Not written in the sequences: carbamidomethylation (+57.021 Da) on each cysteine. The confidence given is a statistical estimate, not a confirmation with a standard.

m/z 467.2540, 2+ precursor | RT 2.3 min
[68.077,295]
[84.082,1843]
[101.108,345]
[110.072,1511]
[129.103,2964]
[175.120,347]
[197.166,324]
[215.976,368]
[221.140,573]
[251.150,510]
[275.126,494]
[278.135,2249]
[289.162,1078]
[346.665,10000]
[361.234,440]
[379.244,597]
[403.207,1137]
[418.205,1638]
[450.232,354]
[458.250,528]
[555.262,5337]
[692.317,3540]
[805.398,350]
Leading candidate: KIHHEGGR (very strong, 99%)
Elemental formula: C39H64N16O11
Calculated monoisotopic mass: 932.4940 Da
Precursor error: -0.6 ppm
Bond coverage: 6 of 7
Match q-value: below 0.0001
Protein: Adrenodoxin reductase (FRAAL2849, Q0RLW0)
Residues: 238-245
Residues the ladder does not order: none
Fragment ions:
* 346.665 = y(6)^2
* 555.262 = y(5)
* 692.317 = y(6)
* 278.135 = y(5)^2
* 84.082 = imm K-NH3
* 418.205 = y(4)
* 110.072 = imm H
* 403.207 = y(7)^2
* 289.162 = y(3)
* 379.244 = b(3)
* 458.250 = p-H2O^2
* 251.150 = int. IH
* 275.126 = int. HH
* 361.234 = b(3)-H2O
* 805.398 = y(7)
* 175.120 = y(1)
* 101.108 = a(1)

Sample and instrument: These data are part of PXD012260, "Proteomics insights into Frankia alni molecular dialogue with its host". The analysed material came from Frankia alni ACN14a. Sample details: strain: ACN14a. For digestion, trypsin was used. Spectrometer: Q Exactive.